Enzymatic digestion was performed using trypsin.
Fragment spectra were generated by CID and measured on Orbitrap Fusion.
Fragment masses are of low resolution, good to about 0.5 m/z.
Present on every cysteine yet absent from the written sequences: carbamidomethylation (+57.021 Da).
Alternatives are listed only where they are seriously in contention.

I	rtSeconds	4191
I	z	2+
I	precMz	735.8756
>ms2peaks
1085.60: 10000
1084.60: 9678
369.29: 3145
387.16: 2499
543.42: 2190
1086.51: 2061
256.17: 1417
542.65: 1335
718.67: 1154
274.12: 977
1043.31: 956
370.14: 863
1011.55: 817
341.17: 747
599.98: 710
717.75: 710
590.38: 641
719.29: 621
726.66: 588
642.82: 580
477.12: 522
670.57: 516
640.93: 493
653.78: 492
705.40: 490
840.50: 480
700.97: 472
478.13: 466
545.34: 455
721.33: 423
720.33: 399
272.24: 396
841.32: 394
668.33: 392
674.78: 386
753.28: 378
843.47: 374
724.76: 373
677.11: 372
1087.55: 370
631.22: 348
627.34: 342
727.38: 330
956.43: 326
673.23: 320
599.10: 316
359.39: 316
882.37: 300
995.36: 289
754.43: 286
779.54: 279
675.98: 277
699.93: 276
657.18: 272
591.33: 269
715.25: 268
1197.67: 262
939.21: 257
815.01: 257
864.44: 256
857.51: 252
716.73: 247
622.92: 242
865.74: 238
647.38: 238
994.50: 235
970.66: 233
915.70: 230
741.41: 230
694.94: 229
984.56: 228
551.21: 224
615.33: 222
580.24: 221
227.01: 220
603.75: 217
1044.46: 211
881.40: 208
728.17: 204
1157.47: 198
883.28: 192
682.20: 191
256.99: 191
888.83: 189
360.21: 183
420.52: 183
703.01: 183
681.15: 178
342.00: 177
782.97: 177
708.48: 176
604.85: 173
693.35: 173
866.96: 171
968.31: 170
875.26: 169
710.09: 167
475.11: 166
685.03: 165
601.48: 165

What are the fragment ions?
1084.60 y10, 369.29 b4-H2O, 387.16 b4, 256.17 b3-H2O, 542.65 y10++, 274.12 b3, 370.14 b4-H2O M+1, 590.38 y6, 840.50 y8, 591.33 y6 M+1, 1197.67 y11, 994.50 b9, 881.40 b8

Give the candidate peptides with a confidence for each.
DASIPFSYLGGTSR
Estimated probability: 0.99
Competing matches: none close

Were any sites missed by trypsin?
No.